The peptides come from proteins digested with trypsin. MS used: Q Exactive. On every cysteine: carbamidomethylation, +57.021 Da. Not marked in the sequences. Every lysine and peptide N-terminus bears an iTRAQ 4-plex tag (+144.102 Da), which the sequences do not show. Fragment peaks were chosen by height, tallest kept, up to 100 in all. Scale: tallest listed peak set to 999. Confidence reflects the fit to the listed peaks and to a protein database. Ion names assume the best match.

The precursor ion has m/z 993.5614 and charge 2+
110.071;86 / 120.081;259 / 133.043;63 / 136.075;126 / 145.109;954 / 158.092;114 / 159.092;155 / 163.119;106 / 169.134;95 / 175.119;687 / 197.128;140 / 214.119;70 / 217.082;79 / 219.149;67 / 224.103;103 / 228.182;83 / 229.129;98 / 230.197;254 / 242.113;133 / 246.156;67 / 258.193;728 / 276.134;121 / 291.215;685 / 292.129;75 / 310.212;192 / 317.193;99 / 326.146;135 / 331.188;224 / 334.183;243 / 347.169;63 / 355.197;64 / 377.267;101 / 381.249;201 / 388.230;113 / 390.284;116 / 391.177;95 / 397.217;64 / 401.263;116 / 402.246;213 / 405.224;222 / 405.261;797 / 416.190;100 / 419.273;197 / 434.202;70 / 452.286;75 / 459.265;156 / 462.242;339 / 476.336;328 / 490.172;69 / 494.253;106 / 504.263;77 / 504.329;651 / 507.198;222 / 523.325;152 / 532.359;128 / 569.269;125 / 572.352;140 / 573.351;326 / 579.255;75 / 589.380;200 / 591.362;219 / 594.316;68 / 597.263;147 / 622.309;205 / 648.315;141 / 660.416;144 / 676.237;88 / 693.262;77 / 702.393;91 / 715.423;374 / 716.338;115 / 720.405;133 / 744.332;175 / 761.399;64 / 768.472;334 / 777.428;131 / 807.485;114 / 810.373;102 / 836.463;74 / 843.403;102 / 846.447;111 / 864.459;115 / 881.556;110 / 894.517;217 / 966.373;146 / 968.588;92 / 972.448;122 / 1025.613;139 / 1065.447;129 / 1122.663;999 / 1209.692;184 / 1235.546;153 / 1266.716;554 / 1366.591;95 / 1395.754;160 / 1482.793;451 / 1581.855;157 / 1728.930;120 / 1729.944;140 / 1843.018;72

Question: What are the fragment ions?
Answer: 175.119 = y1, 246.156 = y2, 317.193 = y3, 388.230 = y4, 459.265 = y5, 572.352 = y6, 768.472 = y8, 881.556 = y9, 968.588 = y10, 1025.613 = y11, 1122.663 = y12, 1209.692 = y13, 1266.716 = y14, 1395.754 = y15, 1482.793 = y16, 1581.855 = y17, 1728.930 = y18, 258.193 = b1, 405.261 = b2, 504.329 = b3, 591.362 = b4, 720.405 = b5, 777.428 = b6, 864.459 = b7, 158.092 = y1-NH3, 229.129 = y2-NH3, 573.351 = b4-H2O, 702.393 = b5-H2O, 846.447 = b7-H2O, 230.197 = a1, 377.267 = a2, 476.336 = a3, 836.463 = a7, 169.134 = int. PV-CO, 197.128 = int. PV, 214.119 = int. AAA, 217.082 = int. SE, 224.103 = int. GSP-H2O, 242.113 = int. GSP, 310.212 = int. LPV, 355.197 = int. PGSL, 381.249 = int. PVLA, 452.286 = int. PVLAA, 523.325 = int. PVLAAA, 120.081 = imm. F, 145.109 = whole tag, 1729.944 = y18 isotope

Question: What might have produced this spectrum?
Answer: LFVSEGSPGSLPVLAAAAR
Estimated probability: 0.99
Also possible: none found

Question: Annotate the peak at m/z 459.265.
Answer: The annotation at m/z 459.265 is y5, which stands for the last 5 residues (AAAAR), charge 1+.

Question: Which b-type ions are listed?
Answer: b1, b2, b3, b4, b5, b6 and b7.

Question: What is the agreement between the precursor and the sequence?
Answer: Theory gives m/z 993.5607; the error is then +0.7 ppm.

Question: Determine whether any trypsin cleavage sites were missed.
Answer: Count: 0.